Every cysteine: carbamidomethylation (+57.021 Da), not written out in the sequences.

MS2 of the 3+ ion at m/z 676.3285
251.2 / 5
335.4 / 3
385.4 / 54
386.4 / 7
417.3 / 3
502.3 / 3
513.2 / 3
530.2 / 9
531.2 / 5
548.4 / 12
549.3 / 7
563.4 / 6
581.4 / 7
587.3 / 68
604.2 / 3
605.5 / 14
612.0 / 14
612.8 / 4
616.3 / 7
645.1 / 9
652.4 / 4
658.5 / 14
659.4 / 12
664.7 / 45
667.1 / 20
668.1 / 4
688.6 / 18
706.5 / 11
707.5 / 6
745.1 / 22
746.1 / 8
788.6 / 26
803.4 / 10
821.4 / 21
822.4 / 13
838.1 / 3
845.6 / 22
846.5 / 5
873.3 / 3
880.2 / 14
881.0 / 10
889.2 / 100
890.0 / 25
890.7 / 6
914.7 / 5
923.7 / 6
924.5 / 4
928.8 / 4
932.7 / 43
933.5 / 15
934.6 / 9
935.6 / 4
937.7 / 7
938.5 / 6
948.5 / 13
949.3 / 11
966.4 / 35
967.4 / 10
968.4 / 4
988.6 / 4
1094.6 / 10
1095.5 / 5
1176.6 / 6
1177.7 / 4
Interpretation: YSSNSISYHDNTPIISTK (99%)
Formula: C88H135N23O32
Precursor mass error: -0.3 ppm
Intensity explained: 32%
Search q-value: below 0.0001
Source protein: DBH-like monooxygenase protein 2-like protein (CGI_10006998, K1QE34)
Protein's organism: Magallana gigas
Measured neutral mass: 2025.964 Da
Order taken from the database: D10-T12, P13-S16, T17-K18
Annotation: b2 = 251.2, y10 2+ = 563.4, y11 2+ = 645.1, b6 = 652.4, y6 = 658.5, y12 2+ = 688.6, y13 2+ = 745.1, y14 2+ = 788.6, y15 2+ = 845.6, y16 2+ = 889.2, b16 2+ = 890.7, y17 2+ = 932.7, y9 = 988.6

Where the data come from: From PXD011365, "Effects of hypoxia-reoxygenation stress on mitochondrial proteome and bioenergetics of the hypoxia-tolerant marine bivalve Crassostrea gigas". Origin (species): Magallana gigas. Sample conditions: material: gill mitochondria; extract: phosphoprotein-enriched mitochondrial proteins. The protease used was trypsin. Fragment masses are of low resolution, good to about 0.5 m/z.